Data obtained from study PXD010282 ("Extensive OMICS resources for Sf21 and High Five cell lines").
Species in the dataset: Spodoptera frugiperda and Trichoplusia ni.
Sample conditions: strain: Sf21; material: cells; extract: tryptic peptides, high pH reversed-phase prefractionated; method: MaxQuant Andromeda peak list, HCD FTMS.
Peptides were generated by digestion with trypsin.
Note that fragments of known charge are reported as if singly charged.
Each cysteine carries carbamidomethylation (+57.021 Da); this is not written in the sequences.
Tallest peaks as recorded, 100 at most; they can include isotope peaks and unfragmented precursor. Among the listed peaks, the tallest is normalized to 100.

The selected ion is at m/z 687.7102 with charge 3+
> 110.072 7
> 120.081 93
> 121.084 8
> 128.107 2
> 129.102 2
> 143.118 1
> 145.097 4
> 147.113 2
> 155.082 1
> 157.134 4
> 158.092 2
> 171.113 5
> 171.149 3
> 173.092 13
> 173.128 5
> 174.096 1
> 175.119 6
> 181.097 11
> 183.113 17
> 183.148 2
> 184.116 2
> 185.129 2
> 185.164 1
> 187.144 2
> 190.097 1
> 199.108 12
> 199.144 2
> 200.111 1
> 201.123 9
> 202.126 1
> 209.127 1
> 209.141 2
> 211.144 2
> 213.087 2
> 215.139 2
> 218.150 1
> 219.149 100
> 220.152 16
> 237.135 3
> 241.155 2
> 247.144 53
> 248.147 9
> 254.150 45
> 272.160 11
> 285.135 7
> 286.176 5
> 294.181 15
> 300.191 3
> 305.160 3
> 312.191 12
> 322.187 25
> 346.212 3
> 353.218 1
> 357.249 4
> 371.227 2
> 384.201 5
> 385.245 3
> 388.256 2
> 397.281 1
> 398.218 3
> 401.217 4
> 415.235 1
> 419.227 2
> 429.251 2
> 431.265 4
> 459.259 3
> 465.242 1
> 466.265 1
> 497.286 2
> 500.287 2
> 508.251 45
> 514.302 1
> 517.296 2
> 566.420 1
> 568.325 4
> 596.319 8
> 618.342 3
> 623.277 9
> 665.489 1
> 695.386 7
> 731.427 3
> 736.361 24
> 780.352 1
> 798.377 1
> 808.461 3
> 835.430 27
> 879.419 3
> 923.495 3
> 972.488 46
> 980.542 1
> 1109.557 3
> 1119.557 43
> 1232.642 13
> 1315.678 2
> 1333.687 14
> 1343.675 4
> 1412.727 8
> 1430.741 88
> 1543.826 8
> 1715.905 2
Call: FVVTALPTIFHVIDGEFR [confident]
Formula: C99H149N23O25
Share of listed intensity explained: 93%
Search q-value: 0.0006
Measured neutral mass: 2060.109 Da
Order not fixed by the main ion series: F1-V2, T4-A5, G15-E16
Fragment matches:
110.072 H immonium
120.081 F immonium
121.084 F immonium+i
145.097 internal TA-CO
155.082 internal TA-H2O
157.134 internal AL-CO
158.092 y1-NH3
171.113 internal PT-CO
171.149 internal VV-CO
173.092 internal TA
173.128 internal VT-CO
174.096 internal TA+i
175.119 y1
181.097 internal PT-H2O
183.113 internal VT-H2O
183.148 internal LP-CO
184.116 internal VT-H2O+i
185.129 internal AL
187.144 internal TI-CO
199.108 internal PT
199.144 internal VV
200.111 internal PT+i
201.123 internal VT
202.126 internal VT+i
209.141 internal HV-CO
211.144 internal LP
215.139 internal TI
219.149 a2
220.152 a2+i
237.135 internal HV
247.144 b2
248.147 b2+i
254.150 internal VTA-H2O
272.160 internal VTA
285.135 internal FH
286.176 internal TAL
294.181 internal LPT-H2O
300.191 internal VVT
305.160 y2-NH3
312.191 internal LPT
322.187 y2
346.212 b3
371.227 internal VVTA
384.201 internal FHV
385.245 internal VTAL
398.218 internal IFH
429.251 b4-H2O
459.259 internal PTIF
465.242 internal HVID
497.286 internal IFHV
500.287 b5-H2O
508.251 y4
596.319 internal PTIFH
623.277 y5
695.386 internal PTIFHV
736.361 y6
835.430 y7
972.488 y8
1119.557 y9
1232.642 y10
1315.678 y11-H2O
1333.687 y11
1412.727 y12-H2O
1430.741 y12
1543.826 y13
1715.905 y15